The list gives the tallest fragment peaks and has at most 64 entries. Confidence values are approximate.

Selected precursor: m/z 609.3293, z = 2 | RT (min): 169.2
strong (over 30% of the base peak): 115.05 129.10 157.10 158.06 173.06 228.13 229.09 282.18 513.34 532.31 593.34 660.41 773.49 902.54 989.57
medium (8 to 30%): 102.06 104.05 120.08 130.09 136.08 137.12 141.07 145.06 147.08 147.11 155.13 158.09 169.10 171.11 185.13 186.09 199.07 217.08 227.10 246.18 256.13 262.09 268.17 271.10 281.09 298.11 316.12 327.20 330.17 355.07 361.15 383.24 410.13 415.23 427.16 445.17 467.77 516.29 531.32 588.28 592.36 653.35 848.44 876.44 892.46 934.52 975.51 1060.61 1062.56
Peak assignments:
102.06 → imm(E)
120.08 → imm(F)
129.10 → y1-H2O
130.09 → y1-NH3
147.11 → y1
158.06 → b1
229.09 → b2
246.18 → y2
268.17 → PAV internal
298.11 → b3-H2O
316.12 → b3
330.17 → SEL internal
415.23 → FPAV internal
427.16 → b4-H2O
445.17 → b4
513.34 → y5
660.41 → y6
773.49 → y7
902.54 → y8
989.57 → y9
1060.61 → y10
ID: (carb)-NASELFPAVVK [very high]
Modifications: carbamylation on the N-terminus
Chemical formula: C55H88N14O17
Calculated mass: 1216.6452 Da
Mass error: -0.9 ppm
Bond coverage: 8 of 10
Measured neutral mass: 1216.644 Da

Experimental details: Organism(s): Homo sapiens. Experimental condition: material: cells; strain: 143B.TK- and its rho0 derivative (mixed); method: SILAC labelling, Q Exactive; silac mix: rho0 cells versus parental 143B.TK- cells. Protease for the digest: trypsin. Fragmentation was done with HCD.